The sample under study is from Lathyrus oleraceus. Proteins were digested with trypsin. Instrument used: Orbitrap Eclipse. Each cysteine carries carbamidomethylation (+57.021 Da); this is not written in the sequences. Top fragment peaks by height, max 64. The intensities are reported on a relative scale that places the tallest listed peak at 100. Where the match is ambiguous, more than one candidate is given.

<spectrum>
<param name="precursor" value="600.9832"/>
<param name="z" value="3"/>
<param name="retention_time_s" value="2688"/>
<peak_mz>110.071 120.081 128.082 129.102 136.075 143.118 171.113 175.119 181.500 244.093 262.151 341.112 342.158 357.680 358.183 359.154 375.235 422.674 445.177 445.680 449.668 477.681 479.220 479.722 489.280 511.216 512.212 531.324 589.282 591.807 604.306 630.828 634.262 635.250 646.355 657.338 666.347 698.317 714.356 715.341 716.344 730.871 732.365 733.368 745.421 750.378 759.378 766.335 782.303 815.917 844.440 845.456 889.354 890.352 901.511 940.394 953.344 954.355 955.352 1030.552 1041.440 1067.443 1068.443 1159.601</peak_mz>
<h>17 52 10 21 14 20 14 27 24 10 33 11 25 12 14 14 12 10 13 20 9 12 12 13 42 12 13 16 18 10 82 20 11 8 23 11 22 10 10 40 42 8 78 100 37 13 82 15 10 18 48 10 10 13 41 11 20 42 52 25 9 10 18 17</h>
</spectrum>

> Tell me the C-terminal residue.
K, that is, lysine.

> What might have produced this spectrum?
LGLGEATQ[Deamidated]EGVVDQQKK
Probability correct: 99%

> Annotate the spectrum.
759.378 y14^2+; 844.440 y16^2+; 901.511 y8; 745.421 y6; 1030.552 y9; 646.355 y5; 666.347 y12^2+; 129.102 y1-H2O; 143.118 a2; 630.828 y11^2+; 815.917 y15^2+; 1159.601 y10; 531.324 y4; 171.113 b2; 359.154 int GEAT; 750.378 y14-H2O^2+; 657.338 y12-H2O^2+; 730.871 y13^2+

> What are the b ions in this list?
b2.

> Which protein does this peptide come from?
Plastid inner envelope membrane protein (FAX1, A0A0B4R6Z8, Pisum sativum), residues 88 to 104; it is shared, with other genes numbering 1.

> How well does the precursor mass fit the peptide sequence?
Taking 600.9828 as the calculated m/z, the error equals +0.7 ppm.

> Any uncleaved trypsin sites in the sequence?
Yes: after K16 (1 in all).